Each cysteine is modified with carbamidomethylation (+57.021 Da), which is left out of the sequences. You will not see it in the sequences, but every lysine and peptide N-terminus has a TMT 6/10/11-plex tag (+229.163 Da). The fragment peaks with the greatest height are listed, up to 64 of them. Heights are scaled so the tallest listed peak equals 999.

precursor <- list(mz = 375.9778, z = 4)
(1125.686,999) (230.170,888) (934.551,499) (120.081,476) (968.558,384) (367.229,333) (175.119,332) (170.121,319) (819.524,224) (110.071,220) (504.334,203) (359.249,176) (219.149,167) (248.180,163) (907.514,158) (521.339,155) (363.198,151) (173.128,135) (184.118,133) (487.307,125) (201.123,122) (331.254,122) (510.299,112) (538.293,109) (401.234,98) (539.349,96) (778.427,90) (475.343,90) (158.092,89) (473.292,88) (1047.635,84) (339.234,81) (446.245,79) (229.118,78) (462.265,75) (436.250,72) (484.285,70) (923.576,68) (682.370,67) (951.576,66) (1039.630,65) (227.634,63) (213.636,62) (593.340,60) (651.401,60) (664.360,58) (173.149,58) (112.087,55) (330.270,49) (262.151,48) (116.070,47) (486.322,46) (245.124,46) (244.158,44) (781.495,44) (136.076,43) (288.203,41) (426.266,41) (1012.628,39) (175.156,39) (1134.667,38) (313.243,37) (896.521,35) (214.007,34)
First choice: HSIDKVTSR
Chance of being right: 99%
Modifications: only the fixed ones
Molecular formula: C59[13C]8H115N17[15N]2O19
Monoisotopic mass: 1499.8826 Da
Error: -0.3 ppm
Explained intensity: 41%
Bond coverage: 8 of 8
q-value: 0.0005
Protein match: Mitochondrial Rho GTPase 1 (RHOT1, Q8IXI2)
Observed mass: 1499.882 Da
Annotated peaks:
m/z 110.071: immonium H
m/z 112.087: immonium R-NH3
m/z 158.092: y_1-NH3
m/z 175.119: y_1
m/z 184.118: b_1(2+)
m/z 227.634: b_2(2+)
m/z 230.170: whole tag
m/z 245.124: y_2-NH3
m/z 262.151: y_2
m/z 339.234: a_1
m/z 363.198: y_3
m/z 367.229: b_1
m/z 426.266: a_2
m/z 436.250: b_2-H2O
m/z 462.265: y_4
m/z 539.349: a_3
m/z 664.360: b_4-H2O
m/z 682.370: b_4
m/z 819.524: y_5
m/z 934.551: y_6
m/z 1039.630: b_5
m/z 1047.635: y_7
m/z 1134.667: y_8

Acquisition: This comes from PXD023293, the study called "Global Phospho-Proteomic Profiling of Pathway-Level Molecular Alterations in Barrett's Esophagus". The biological material was derived from Homo sapiens. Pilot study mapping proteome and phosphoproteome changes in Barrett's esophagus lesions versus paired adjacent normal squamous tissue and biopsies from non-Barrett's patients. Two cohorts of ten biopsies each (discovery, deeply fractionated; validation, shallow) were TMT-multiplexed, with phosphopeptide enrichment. Proteins were cut into peptides with trypsin. The measurements were made on Q Exactive HF-X. These are deconvoluted peaks, so an ion of higher charge, the precursor included, can appear at its 1+ m/z.